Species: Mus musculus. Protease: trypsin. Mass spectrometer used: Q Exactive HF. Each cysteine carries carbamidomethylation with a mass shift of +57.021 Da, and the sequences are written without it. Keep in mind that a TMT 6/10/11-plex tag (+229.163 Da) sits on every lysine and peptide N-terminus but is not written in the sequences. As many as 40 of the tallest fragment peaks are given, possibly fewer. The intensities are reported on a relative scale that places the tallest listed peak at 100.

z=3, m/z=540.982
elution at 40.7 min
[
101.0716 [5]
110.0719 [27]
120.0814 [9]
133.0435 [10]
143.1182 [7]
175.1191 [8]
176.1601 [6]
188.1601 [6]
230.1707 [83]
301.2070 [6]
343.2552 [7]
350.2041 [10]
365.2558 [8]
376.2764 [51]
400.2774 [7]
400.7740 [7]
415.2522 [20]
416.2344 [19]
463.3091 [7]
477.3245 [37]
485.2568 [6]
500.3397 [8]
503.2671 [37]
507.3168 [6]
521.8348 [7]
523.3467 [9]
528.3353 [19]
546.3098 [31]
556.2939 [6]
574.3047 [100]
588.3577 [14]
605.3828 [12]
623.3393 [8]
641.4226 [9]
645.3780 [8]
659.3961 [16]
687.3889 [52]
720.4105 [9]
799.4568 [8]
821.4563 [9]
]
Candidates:
#1 ADSAILTDQTK (0.99)
Modifications: only the fixed ones; Calculated mass: 1619.9136 Da; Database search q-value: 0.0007; From protein: Protein unc-45 homolog B (Unc45b, Q8CGY6); Location: 640-650; Precursor neutral mass: 1619.924 Da; Order taken from the database: none
Identified fragments:
101.0716	immonium Q
230.1707	tag ion
301.2070	b1
376.2764	y1
416.2344	b2
477.3245	y2
485.2568	b3-H2O
503.2671	b3
546.3098	a4
556.2939	b4-H2O
574.3047	b4
588.3577	y3-NH3
605.3828	y3
659.3961	a5
687.3889	b5
720.4105	y4
821.4563	y5